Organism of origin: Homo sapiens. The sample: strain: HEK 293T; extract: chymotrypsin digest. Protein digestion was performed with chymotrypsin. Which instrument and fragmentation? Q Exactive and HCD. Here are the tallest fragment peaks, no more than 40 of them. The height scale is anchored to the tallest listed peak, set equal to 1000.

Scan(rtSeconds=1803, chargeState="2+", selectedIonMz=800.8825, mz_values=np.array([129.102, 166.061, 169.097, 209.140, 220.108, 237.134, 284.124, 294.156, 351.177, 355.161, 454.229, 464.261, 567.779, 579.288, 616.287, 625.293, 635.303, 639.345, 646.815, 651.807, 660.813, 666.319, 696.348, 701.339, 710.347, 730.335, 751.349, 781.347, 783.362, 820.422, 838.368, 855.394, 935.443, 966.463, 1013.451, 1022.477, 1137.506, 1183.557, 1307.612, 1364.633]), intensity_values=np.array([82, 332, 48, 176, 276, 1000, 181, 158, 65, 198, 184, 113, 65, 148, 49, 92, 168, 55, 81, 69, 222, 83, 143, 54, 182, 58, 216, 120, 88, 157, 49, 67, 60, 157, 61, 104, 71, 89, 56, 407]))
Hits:
1. VHGGLDSN(+0.98)GKPADAVY: very high
Modifications: deamidation on N8 | Precursor mass error: -1.5 ppm | Intensity explained: 78% | Backbone bonds with an ion: 14 of 15 | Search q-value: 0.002 | Organism: Homo sapiens | Residues the ladder does not order: P11-A12
Assigned peaks: int(PA) at 169.097 | a2 at 209.140 | b2 at 237.134 | int(PAD) at 284.124 | b3 at 294.156 | b4 at 351.177 | int(PADA) at 355.161 | int(PADAV) at 454.229 | b5 at 464.261 | b12++ at 567.779 | b6 at 579.288 | b13-H2O++ at 616.287 | b13++ at 625.293 | y6 at 635.303 | b14-H2O++ at 651.807 | b14++ at 660.813 | b7 at 666.319 | b15-H2O++ at 701.339 | b15++ at 710.347 | y15++ at 751.349 | b8 at 781.347 | y8 at 820.422 | b9 at 838.368 | y9 at 935.443 | b10 at 966.463 | y10 at 1022.477 | y11 at 1137.506 | y13 at 1307.612 | y14 at 1364.633